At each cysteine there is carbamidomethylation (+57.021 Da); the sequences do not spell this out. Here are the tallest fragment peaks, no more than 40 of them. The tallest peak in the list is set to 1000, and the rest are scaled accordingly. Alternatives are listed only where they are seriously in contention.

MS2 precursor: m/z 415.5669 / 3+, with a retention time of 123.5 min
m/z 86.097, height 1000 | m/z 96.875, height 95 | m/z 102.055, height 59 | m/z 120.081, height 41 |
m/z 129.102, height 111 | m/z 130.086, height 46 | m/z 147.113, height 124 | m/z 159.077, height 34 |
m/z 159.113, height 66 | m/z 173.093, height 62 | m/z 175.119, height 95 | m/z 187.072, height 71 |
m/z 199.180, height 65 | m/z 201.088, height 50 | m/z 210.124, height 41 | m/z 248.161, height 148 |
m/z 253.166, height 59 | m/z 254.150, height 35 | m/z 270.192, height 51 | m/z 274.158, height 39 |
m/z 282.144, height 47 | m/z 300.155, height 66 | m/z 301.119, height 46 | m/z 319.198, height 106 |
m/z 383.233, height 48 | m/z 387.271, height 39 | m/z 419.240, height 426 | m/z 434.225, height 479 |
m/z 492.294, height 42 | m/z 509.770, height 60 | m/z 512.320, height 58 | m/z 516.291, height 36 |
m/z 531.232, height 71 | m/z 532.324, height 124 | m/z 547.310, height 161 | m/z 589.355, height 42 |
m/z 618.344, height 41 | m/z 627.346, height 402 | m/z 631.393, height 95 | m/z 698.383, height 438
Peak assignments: 86.10 -> immonium L/I, 434.23 -> y4, 698.38 -> b6, 627.35 -> b5, 547.31 -> y5, 248.16 -> y2, 147.11 -> y1, 129.10 -> y1-18, 319.20 -> y3, 187.07 -> internal DA, 300.16 -> internal DAI, 173.09 -> internal AT, 253.17 -> b2-17, 102.06 -> immonium E, 512.32 -> b4, 270.19 -> b2, 130.09 -> y1-17, 618.34 -> y6, 274.16 -> y5^2+, 159.08 -> internal DA-28
Proposed peptide: LRLEDAIN[+0.9840]ATK
Match probability: 0.70
Alternatives: LRIEDALN[+0.9840]ATK (0.25)
Mass alone cannot separate the I and L versions.

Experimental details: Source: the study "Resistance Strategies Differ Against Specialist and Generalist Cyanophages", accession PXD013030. Conditions of this sample: organism: Synechococcus; treatment: cyanophage infection. Peptides were produced with trypsin as the protease. Instrument: Q Exactive; fragmentation: HCD.